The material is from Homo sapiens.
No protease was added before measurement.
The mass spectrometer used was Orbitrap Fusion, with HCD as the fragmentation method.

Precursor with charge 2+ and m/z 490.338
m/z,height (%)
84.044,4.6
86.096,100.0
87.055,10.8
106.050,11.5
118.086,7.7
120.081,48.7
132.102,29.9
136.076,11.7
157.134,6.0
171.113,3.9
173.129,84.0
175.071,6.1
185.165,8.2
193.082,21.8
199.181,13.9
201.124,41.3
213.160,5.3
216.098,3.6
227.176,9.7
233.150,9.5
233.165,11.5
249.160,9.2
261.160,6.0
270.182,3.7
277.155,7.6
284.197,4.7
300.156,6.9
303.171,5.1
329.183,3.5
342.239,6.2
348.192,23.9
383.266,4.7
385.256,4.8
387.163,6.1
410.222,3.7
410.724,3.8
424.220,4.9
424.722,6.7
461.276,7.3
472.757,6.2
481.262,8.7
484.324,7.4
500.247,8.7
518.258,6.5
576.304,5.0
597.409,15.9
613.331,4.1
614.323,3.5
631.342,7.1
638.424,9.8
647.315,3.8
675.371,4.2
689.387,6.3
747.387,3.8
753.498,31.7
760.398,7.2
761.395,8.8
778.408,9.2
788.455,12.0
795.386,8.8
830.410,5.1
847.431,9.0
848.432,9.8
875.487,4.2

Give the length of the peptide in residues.
9 residues in total.

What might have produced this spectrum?
1. ILGVLVPRL [99%]

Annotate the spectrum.
imm. L/I	86.10
y1	132.10
a2	199.18
b2	227.18
internal-LGV	270.18
b3	284.20
b4	383.27
y3	385.26
y4	484.32
y5	597.41
y7	753.50
Further peaks fit a co-eluting peptide: SLFLGNNTI [z=2] - b2 201.12, y2 233.15, b3 348.19, b4 461.28, y5 518.26, y6 631.34, y7 778.41, b8 847.43